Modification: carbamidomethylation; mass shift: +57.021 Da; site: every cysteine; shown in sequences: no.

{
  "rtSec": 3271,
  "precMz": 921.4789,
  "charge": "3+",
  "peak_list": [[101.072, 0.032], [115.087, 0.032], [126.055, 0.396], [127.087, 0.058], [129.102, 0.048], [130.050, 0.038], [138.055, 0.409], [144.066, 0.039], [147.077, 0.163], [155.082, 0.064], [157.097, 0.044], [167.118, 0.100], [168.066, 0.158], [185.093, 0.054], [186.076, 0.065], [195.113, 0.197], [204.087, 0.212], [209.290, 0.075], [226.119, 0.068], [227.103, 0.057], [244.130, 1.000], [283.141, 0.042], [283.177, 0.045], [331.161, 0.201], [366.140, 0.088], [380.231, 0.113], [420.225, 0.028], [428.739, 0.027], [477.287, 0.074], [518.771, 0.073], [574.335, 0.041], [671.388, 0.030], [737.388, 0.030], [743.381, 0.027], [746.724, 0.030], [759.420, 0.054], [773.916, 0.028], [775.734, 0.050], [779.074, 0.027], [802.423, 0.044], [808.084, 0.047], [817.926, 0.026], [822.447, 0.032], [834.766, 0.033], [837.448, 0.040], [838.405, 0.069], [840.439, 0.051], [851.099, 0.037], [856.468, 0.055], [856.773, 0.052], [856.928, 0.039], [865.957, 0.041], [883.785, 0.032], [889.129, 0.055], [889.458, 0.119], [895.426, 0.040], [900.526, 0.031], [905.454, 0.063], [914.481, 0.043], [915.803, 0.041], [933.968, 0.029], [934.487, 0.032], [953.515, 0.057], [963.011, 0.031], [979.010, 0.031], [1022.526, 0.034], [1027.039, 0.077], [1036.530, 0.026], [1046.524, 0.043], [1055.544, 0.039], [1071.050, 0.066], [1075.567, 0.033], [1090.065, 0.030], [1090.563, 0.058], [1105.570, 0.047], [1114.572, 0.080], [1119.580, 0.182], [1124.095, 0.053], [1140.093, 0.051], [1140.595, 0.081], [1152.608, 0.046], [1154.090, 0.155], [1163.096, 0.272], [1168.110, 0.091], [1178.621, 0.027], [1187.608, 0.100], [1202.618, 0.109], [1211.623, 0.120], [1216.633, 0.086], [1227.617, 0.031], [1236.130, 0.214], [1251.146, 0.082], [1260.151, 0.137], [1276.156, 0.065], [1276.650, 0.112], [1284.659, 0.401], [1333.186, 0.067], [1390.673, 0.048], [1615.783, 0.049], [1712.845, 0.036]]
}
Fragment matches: 147.077 y1, 244.130 y2, 331.161 y3, 838.405 y8, 895.426 y9, 1276.650 y12, 1390.673 y14, 1615.783 y16, 1712.845 y17, 856.928 y17^2+, 905.454 y18^2+, 933.968 y19^2+, 1046.524 y21^2+, 1187.608 y24^2+, 1236.130 y25^2+, 1284.659 y26^2+, 856.773 y26^3+, 1333.186 y27^2+, 889.129 y27^3+, 195.113 b2, 671.388 b7, 953.515 b10, 963.011 b20^2+, 1124.095 b23^2+, 1152.608 b24^2+, 1216.633 b25^2+, 1260.151 b26^2+, 130.050 y1-NH3, 226.119 y2-H2O, 227.103 y2-NH3, 1227.617 y25-NH3^2+, 1276.156 y26-NH3^2+, 1251.146 b26-H2O^2+, 167.118 a2, 915.803 precursor-NH3^3+, 127.087 int PG-CO, 155.082 int PG, 157.097 int SP-CO, 185.093 int SP, 283.141 int PQG, 283.177 int PGK, 380.231 int PPGK, 420.225 int PPPQ, 574.335 int PPPPGK, 101.072 immonium Q, 889.458 y27^3+ isotope
First choice: PPPPPGKPQGPPPQGGRPQGPPQGQSPQ
Probability: 0.99
Competing matches: none close
Elemental formula: C122H188N38O36 | Error: +3.6 ppm | Cleavages seen: 18 of 27 | Protein: Salivary acidic proline-rich phosphoprotein 1/2 (PRH1, P02810) | Residues: 139-166 | Order not shown by the fragments: P5-K7, P8-Q9, P13-Q14, R17-Q19, P21-Q23

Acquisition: The sample was sourced from Homo sapiens. Sample details: material: stimulated saliva; extract: LysC and trypsin digest; method: nano-LC C18 reversed phase, Q Exactive HF, top12 DDA HCD. Fragmentation was done with HCD.